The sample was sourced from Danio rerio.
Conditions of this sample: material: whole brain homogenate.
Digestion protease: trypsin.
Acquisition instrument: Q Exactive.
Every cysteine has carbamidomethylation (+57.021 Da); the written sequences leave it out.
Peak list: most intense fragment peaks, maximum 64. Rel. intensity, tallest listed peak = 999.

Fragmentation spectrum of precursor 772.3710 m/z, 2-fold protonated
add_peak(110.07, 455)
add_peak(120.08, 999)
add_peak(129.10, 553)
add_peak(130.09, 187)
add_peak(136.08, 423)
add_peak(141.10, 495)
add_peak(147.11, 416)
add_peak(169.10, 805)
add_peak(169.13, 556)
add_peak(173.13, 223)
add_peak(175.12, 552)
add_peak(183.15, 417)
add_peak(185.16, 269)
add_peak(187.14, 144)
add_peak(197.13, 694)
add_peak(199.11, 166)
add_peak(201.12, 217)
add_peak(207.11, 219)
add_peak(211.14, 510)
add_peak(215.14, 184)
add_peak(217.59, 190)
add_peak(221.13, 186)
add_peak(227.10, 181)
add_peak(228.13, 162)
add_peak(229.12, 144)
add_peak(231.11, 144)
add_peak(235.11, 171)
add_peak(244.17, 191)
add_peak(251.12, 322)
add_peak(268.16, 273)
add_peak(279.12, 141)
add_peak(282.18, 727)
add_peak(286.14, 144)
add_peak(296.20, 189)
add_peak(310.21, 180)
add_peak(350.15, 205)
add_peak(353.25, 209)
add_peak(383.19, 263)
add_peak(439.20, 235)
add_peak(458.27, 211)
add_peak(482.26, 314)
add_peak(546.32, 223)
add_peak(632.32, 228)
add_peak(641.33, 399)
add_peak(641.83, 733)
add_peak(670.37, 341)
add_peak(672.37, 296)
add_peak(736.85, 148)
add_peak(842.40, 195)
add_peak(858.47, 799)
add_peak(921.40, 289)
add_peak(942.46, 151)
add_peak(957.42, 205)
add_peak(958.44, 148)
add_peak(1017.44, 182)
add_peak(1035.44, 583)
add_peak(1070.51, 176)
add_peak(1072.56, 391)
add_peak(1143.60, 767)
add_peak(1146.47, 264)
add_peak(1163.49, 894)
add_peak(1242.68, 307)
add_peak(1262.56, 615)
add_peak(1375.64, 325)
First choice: APLVQNCEYFFR - 99%
Monoisotopic mass: 1542.7289 Da; Matched intensity: 34%; Cleavages seen: 8 of 11; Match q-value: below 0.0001; Residues the ladder does not order: C7-E8, Y9-F11
Peak annotations: 120.08 [imm. F]; 136.08 [imm. Y]; 141.10 [a2]; 169.10 [b2]; 175.12 [y1]; 282.18 [b3]; 310.21 [PLV internal]; 632.32 [y4]; 736.85 [y11++]; 921.40 [y6]; 1035.44 [y7]; 1146.47 [y8-NH3]; 1163.49 [y8]; 1262.56 [y9]; 1375.64 [y10]